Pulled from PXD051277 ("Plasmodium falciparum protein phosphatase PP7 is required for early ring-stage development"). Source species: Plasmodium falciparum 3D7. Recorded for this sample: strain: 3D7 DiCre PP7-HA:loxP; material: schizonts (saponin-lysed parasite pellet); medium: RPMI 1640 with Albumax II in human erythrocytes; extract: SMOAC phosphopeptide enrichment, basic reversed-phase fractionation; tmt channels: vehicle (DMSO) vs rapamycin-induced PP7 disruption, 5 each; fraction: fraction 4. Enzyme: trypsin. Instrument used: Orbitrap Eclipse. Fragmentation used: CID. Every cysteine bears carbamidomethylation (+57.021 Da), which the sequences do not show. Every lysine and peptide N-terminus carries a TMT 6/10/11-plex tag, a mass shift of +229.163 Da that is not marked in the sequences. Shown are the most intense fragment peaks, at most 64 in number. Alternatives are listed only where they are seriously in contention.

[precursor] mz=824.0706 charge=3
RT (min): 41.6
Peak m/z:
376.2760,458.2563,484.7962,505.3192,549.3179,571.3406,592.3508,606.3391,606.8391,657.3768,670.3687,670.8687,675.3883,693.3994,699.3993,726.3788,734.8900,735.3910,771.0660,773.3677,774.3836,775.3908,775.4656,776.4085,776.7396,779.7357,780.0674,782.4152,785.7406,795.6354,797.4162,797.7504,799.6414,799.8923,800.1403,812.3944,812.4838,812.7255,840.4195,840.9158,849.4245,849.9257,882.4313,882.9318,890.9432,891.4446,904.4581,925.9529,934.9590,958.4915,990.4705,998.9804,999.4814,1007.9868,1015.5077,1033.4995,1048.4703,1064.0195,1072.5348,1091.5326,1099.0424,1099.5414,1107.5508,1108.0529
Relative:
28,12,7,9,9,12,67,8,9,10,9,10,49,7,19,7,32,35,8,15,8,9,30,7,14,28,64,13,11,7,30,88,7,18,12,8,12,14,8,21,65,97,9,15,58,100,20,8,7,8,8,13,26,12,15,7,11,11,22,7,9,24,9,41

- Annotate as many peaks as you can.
  * 376.2760 = y1
* 505.3192 = y2
* 592.3508 = y3
* 773.3677 = y4
* 458.2563 = b2
* 571.3406 = b3
* 699.3993 = b4
* 812.4838 = b5
* 484.7962 = b6²⁺
* 549.3179 = b7²⁺
* 606.3391 = b8²⁺
* 670.3687 = b9²⁺
* 734.8900 = b10²⁺
* 849.4245 = b12²⁺
* 675.3883 = y4-H3PO4
* 904.4581 = y6-H3PO4
* 1033.4995 = y7-H3PO4
* 726.3788 = b10-NH3²⁺
* 840.4195 = b12-H2O²⁺
* 840.9158 = b12-NH3²⁺
* 890.9432 = b13-H3PO4²⁺
* 998.9804 = b15-H3PO4²⁺
* 606.8391 = b8²⁺ isotope
* 670.8687 = b9²⁺ isotope
* 735.3910 = b10²⁺ isotope
* 849.9257 = b12²⁺ isotope
* 891.4446 = b13-H3PO4²⁺ isotope
* 999.4814 = b15-H3PO4²⁺ isotope

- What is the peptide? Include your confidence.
  NNIQLRENQENDT(ph)SEK - good, 95%

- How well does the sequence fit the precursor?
  The deviation from the calculated m/z of 824.0707 is -0.1 ppm.

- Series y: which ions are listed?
  y1, y2, y3 and y4.

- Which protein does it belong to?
  Uncharacterized protein (PF3D7_0504800, C0H4C4), residues 1942 to 1957.